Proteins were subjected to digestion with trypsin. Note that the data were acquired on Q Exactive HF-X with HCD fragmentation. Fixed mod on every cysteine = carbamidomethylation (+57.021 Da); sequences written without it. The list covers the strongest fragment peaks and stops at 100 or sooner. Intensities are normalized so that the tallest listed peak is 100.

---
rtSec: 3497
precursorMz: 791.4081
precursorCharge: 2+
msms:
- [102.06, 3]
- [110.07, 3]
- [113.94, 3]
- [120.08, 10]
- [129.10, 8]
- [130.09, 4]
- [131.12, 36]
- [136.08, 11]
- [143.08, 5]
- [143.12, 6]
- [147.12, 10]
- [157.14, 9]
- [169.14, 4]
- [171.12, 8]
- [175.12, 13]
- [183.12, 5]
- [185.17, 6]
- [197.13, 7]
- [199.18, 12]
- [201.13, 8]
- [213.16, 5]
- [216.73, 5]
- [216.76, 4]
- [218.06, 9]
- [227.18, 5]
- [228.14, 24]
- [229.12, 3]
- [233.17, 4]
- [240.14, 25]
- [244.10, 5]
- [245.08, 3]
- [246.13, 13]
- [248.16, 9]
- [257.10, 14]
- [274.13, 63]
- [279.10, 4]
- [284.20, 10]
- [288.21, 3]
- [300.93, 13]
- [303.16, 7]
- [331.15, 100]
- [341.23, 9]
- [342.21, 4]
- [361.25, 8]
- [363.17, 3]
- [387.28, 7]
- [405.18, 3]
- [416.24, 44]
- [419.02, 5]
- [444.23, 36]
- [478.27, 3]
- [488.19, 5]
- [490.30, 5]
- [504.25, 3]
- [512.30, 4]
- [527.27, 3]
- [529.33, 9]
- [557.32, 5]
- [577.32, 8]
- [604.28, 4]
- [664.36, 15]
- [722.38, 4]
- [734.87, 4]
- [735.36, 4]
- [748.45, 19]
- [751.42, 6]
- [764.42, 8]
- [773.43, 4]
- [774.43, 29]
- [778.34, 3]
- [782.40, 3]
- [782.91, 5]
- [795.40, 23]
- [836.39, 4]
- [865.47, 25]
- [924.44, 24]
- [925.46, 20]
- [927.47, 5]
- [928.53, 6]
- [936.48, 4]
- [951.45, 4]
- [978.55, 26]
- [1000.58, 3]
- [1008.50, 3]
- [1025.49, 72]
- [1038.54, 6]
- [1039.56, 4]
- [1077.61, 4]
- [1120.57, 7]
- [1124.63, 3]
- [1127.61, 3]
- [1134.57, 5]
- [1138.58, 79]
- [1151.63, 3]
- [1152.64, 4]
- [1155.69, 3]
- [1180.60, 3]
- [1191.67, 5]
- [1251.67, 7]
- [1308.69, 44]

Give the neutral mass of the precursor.
M = (m/z − 1.00728) × 2 = 1580.802 Da.

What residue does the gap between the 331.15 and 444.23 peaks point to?
The observed gap, 113.08, agrees with the residue mass of leucine or isoleucine (L/I), 113.08.

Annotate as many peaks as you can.
b(3)	331.15
y(10)	1138.58
y(9)	1025.49
b(2)	274.13
y(12)	1308.69
a(4)	416.24
b(4)	444.23
y(8)	924.44
y(7)	795.40
y(6)	664.36
a(2)	246.13
IL-CO internal	199.18
y(1)	147.12
GIL internal	284.20
CG internal	218.06
y(2)	248.16
y(3)	361.25
y(5)	577.32
y(1)-H2O	129.10
GI internal	171.12
a(3)	303.16
y(11)	1251.67
y(10)-H2O	1120.57
GI-CO internal	143.12
IL internal	227.18
b(5)	557.32
y(4)	490.30
y(1)-NH3	130.09
p-H2O++	782.40
immonium E	102.06
y(9)-H2O++	504.25

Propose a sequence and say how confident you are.
LCGILTEMSSELTK
Certainty: almost certain
Next best: none found

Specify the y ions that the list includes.
y1, y2, y3, y4, y5, y6, y7, y8, y9, y10, y11 and y12.

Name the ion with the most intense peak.
At m/z 331.15 the ion is b(3), which denotes the first 3 residues (LCG), charge 1+.

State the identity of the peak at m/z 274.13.
m/z 274.13 is labelled b(2), which refers to the first 2 residues (LC), charge 1+.